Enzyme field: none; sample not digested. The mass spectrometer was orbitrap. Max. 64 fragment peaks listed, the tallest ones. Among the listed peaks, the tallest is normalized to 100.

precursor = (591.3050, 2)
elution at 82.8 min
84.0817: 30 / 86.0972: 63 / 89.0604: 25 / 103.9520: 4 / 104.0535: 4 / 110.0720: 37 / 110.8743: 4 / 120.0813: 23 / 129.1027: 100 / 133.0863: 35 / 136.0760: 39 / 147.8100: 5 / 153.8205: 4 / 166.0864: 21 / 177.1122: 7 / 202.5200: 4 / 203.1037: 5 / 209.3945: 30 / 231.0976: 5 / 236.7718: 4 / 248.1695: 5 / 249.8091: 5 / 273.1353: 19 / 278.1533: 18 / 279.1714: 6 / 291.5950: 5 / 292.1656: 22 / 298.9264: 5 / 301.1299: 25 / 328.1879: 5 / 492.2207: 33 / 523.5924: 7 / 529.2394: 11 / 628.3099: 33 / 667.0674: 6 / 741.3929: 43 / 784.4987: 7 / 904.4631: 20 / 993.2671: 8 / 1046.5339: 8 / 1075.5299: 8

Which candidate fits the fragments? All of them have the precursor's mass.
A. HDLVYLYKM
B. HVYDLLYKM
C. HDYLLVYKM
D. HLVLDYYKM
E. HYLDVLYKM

Answer: E (HYLDVLYKM).

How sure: near certain
Peak labels:
86.0972,immonium L/I
741.3929,b6
136.0760,immonium Y
110.0720,immonium H
628.3099,b5
84.0817,immonium K-NH3
301.1299,b2
292.1656,int YK
904.4631,b7
273.1353,a2
278.1533,y2
529.2394,b4
328.1879,int LDV
104.0535,immonium M